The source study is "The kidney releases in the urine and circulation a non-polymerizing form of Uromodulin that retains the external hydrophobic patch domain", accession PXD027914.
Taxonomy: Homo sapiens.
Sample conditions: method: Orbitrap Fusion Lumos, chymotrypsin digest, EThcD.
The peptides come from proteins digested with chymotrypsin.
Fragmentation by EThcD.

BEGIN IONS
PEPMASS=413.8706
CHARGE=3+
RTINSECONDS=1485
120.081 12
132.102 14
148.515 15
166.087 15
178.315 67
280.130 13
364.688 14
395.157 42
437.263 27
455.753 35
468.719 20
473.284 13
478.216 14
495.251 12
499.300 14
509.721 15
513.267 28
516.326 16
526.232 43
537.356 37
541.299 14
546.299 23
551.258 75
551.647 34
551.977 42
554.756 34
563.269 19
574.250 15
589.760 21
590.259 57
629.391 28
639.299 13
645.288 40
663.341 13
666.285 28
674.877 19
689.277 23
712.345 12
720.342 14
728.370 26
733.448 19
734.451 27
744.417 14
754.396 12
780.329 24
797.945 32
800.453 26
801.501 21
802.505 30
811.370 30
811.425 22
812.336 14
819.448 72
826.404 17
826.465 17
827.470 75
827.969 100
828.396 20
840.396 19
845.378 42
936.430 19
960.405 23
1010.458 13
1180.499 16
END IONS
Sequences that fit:
1. GREIDDHDAVL (fairly confident)
Molecular formula: C51H82N16O20; Precursor error: +0.7 ppm; Share of listed intensity explained: 7%; Cleavages seen: 5 of 10; Order taken from the database: G1-R2, E3-I4, D5-H7, A9-V10
Peak annotations: b10²⁺ 554.76 | c10²⁺ 563.27 | c7 840.40 | c8²⁺ 478.22 | y1 132.10 | z9 1010.46 | c4 473.28